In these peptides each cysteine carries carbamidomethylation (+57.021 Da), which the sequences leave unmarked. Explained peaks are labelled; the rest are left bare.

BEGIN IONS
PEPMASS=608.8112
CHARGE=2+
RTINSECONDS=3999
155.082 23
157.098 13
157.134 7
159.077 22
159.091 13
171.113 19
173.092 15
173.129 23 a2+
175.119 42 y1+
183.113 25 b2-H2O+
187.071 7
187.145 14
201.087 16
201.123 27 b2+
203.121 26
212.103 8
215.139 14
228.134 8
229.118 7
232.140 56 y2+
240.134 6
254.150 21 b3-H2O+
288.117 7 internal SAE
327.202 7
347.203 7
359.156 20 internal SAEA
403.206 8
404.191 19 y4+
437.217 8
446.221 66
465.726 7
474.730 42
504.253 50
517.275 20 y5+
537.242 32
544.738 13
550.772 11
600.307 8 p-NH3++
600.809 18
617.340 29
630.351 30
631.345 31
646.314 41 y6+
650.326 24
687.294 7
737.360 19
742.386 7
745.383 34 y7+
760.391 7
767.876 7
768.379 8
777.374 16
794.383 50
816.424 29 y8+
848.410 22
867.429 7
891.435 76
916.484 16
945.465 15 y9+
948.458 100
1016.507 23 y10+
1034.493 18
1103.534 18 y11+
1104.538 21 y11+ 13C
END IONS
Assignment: ISAEAVELGDGR
Chance of being right: 0.99
Alternative assignments: none close
Modified residues: none | Calculated mass: 1215.6095 Da | Bonds covered: 10 of 11 | Protein match: Selenide,water dikinase, putative (SPO2899, Q5LPE9) | Taxon: Ruegeria pomeroyi
Probably mixed in: VGIGPGSICTTR, charge 2, m/z 609.32; its peaks: b2+ 157.10, b4+ 327.20, y4+ 537.24, y5+ 650.33, y6+ 737.36, y7+ 794.38, y8+ 891.44, y9+ 948.46

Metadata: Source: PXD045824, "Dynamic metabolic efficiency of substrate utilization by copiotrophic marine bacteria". The study covers Alteromonas macleodii and Ruegeria pomeroyi DSS-3. The sample: strain: DSS-3; material: cells; medium: acetate. The peptides result from digestion with trypsin. Tandem mass spectra were obtained on Orbitrap Fusion.